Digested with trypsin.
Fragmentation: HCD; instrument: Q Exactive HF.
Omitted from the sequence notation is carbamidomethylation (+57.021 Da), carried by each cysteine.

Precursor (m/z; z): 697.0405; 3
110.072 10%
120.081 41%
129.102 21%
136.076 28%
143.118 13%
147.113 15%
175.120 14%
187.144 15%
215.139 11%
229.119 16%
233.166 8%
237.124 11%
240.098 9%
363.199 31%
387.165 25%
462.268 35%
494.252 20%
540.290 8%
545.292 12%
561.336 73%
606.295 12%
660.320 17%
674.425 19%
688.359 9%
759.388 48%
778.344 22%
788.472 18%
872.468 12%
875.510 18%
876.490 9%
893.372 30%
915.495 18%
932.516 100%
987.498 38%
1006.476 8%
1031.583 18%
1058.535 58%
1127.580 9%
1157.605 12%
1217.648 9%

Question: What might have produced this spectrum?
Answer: KTESVDVLDAVGSNIVVSTR
Assignment confidence: 99%

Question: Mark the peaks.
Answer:
y1: 175.120
LD internal: 229.119
y3: 363.199
y4: 462.268
b9(2+): 494.252
b5: 545.292
y5: 561.336
b6: 660.320
y6: 674.425
b7: 759.388
b8: 872.468
y9-17: 915.495
y9: 932.516
b9: 987.498
y10: 1031.583
b10: 1058.535
b11: 1157.605
y12: 1217.648

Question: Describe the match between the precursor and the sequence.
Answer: Theoretical m/z 697.0427; mass error -3.2 ppm.

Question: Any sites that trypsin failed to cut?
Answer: Total missed: 1 (after K1).

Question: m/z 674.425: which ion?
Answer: You are looking at y6 at m/z 674.425, which corresponds to the last 6 residues (IVVSTR), charge 1+.